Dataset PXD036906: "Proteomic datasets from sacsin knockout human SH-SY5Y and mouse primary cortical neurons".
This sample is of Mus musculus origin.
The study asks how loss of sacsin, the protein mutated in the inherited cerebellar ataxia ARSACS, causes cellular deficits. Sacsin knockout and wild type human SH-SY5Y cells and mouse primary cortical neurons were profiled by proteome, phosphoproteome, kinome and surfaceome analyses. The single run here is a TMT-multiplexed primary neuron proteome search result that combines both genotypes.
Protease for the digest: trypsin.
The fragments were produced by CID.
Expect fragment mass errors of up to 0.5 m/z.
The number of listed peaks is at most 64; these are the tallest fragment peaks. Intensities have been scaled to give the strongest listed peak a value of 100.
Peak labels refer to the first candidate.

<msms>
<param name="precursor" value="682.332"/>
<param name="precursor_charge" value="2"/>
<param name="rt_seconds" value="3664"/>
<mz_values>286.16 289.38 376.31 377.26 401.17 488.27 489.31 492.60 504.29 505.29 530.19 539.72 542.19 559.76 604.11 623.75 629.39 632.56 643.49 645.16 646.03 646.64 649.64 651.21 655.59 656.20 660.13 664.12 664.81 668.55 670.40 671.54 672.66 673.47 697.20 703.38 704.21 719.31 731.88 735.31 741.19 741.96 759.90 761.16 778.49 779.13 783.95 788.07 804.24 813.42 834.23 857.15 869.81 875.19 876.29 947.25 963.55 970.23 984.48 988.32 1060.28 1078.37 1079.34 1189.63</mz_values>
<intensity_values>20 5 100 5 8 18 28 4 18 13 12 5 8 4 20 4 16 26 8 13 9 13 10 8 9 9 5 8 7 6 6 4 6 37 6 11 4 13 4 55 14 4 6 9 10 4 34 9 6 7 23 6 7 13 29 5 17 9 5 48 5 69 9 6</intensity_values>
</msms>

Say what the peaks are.
- 376.31: y1
- 1078.37: y7
- 988.32: b8
- 673.47: prec-18(2+)
- 489.31: y2
- 834.23: y5
- 604.11: y3
- 286.16: b2
- 963.55: y6
- 719.31: y4
- 645.16: b5
- 875.19: b7
- 530.19: b4
- 1079.34: y7 M+1
- 970.23: b8-18
- 401.17: b3
- 857.15: b7-18
- 539.72: y7(2+)
- 377.26: y1 M+1
- 1060.28: y7-18

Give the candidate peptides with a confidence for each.
VWDEDDDIK[+229.1629]
Probability correct: 0.99

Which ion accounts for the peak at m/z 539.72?
The peak at m/z 539.72 is y7(2+): the last 7 residues (DEDDDIK), charge 2+.

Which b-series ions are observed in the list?
b2, b3, b4, b5, b7 and b8.

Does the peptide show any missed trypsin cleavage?
None.

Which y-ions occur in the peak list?
y1, y2, y3, y4, y5, y6 and y7.